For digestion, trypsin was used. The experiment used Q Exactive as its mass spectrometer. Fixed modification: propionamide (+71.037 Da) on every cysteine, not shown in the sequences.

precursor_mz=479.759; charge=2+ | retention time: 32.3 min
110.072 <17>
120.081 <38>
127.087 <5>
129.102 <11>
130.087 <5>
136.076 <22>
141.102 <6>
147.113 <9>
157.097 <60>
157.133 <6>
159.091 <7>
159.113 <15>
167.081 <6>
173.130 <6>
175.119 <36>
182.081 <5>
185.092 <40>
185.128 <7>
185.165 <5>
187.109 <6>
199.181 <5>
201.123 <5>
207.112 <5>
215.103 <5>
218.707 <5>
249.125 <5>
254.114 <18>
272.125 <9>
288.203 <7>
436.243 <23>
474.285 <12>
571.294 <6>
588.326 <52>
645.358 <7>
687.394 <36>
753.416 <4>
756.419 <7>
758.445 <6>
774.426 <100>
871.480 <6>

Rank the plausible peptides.
SPSVNWLR, 99%

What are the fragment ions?
a2: 157.10
Imm-W: 159.09
internal SV-CO: 159.11
b2-H2O: 167.08
y1: 175.12
b2: 185.09
internal SV: 187.11
b3-H2O: 254.11
b3: 272.13
y2: 288.20
y7++: 436.24
y3: 474.29
y4-NH3: 571.29
y4: 588.33
y5: 687.39
y6-H2O: 756.42
y6: 774.43
y7: 871.48

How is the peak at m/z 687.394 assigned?
Assignment for m/z 687.394: y5, i.e. the last 5 residues (VNWLR), charge 1+.

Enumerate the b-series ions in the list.
b2 and b3.

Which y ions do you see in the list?
y1, y2, y3, y4, y5, y6 and y7.

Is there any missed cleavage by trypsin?
Zero missed sites.